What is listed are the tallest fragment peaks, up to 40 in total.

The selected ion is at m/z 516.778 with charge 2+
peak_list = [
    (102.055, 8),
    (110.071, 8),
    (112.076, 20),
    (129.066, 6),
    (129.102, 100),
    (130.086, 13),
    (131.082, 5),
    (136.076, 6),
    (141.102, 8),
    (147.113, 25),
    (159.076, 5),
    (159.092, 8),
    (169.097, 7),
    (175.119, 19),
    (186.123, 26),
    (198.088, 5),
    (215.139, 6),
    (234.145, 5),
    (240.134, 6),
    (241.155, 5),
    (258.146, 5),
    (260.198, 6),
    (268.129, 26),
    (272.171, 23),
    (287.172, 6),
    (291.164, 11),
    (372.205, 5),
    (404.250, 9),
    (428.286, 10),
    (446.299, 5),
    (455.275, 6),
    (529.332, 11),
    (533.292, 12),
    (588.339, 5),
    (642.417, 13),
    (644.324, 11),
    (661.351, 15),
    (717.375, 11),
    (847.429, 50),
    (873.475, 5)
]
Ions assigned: 147.113 = y1 +K, 234.145 = y2 +S, 291.164 = y3 +G, 404.250 = y4 +L, 533.292 = y5 +E, 661.351 = y6 +Q, 847.429 = y7 +W, 186.123 = b2 +GK, 372.205 = b3 +W, 129.102 = y1-H2O, 130.086 = y1-NH3, 258.146 = y5-H2O(2+), 644.324 = y6-NH3, 169.097 = b2-NH3, 102.055 = imm(E), 159.092 = imm(W)
Best candidate: GKWQELGSK (almost certain, 99%)
Mods: none
Molecular formula: C46H73N13O14
Calculated monoisotopic mass: 1031.5400 Da
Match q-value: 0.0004
Species: Mus musculus

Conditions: Origin (species): Mus musculus. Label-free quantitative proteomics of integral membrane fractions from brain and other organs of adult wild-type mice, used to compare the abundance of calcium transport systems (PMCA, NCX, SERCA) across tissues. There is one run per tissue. The sample: genotype: wild type; material: skeletal muscle; extract: integral membrane fraction (carbonate-extracted); time: adult. Digested with trypsin.